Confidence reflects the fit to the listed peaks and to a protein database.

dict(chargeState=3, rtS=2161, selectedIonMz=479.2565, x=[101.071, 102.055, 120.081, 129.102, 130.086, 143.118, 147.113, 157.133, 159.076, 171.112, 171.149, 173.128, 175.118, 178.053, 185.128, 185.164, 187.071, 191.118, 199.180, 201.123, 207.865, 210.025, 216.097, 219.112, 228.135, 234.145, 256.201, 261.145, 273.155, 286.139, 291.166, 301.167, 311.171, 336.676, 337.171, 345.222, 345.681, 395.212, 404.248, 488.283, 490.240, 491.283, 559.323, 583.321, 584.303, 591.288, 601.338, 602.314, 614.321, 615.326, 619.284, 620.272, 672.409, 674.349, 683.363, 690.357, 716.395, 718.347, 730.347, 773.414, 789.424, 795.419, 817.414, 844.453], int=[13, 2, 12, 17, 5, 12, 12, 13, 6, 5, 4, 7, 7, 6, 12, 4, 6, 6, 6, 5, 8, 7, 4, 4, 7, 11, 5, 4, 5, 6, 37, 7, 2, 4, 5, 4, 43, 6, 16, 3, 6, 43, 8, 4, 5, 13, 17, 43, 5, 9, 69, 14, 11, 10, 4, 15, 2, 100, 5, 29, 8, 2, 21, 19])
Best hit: AFRDEVVQSIGSK
ID confidence: confident
Molecular formula: C62H102N18O21
Precursor mass error: +0.7 ppm
Intensity explained: 66%
Backbone bonds with an ion: 10 of 12
Protein: Sulfurtransferase (RAM_46225, A0A9R0P7P1)
Protein positions: 146-158
Species: Amycolatopsis mediterranei
Precursor neutral mass: 1434.748 Da
Order not fixed by the main ion series: A1-F2, R3-D4
Peaks accounted for: b6 at 718.347 | b5 at 619.284 | y6-NH3 at 602.314 | y5 at 491.283 | y3 at 291.166 | b7 at 817.414 | y6-H2O at 601.338 | y1-H2O at 129.102 | y4 at 404.248 | a6 at 690.357 | a5 at 591.288 | imm Q at 101.071 | imm F at 120.081 | y1 at 147.113 | int. IG-CO at 143.118 | y2 at 234.145 | y12-NH3^2+ at 674.349 | a7 at 789.424 | y6-H2O^2+ at 301.167 | int. VQ at 228.135 | int. SI-CO at 173.128 | b4 at 490.240 | a2 at 191.118 | int. IG at 171.112 | int. SI at 201.123 | y1-NH3 at 130.086 | y3-H2O at 273.155 | int. QS at 216.097 | b2 at 219.112 | imm E at 102.055
Likely interfering peptide: LAGDLELAR, charge 2, m/z 479.27; its peaks: y1 at 175.118 | b2 at 185.128 | y4 at 488.283 | y6 at 716.395 | y7 at 773.414 | y8 at 844.453

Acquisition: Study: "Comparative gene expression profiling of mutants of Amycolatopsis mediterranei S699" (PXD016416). Source species: Amycolatopsis mediterranei S699. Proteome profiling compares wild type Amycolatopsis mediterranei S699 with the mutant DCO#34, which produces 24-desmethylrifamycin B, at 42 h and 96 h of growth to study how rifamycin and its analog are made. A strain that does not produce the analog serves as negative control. Sample details: material: cells. Protein digestion was performed with trypsin. The peptides were measured on Q Exactive.